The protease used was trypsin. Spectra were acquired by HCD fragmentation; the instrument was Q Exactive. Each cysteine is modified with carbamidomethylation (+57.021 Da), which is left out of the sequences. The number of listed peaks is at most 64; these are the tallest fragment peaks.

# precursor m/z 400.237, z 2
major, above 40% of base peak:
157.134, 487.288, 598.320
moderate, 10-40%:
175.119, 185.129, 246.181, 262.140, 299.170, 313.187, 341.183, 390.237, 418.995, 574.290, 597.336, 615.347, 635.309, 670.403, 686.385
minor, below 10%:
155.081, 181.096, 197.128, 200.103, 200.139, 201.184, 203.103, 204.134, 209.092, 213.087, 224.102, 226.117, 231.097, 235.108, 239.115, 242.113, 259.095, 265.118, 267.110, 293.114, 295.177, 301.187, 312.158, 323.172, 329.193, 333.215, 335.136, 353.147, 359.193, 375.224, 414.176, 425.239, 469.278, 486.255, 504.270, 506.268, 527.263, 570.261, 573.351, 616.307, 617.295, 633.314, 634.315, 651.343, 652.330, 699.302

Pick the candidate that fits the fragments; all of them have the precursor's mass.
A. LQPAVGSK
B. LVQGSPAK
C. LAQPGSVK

Choose C, LAQPGSVK. Count the b and y ions that match: 2 for A, 1 for B and 8 for C.

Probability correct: 0.99
Explained peaks:
mz,ion
155.081,int(PG)
157.134,a2
185.129,b2
200.103,int(AQ)
224.102,int(PGS-H2O)
226.117,int(QP)
242.113,int(PGS)
246.181,y2
295.177,b3-H2O
299.170,y6-H2O^2
313.187,b3
333.215,y3
341.183,int(PGSV)
390.237,y4
469.278,y5-H2O
487.288,y5
597.336,y6-H2O
598.320,y6-NH3
615.347,y6
686.385,y7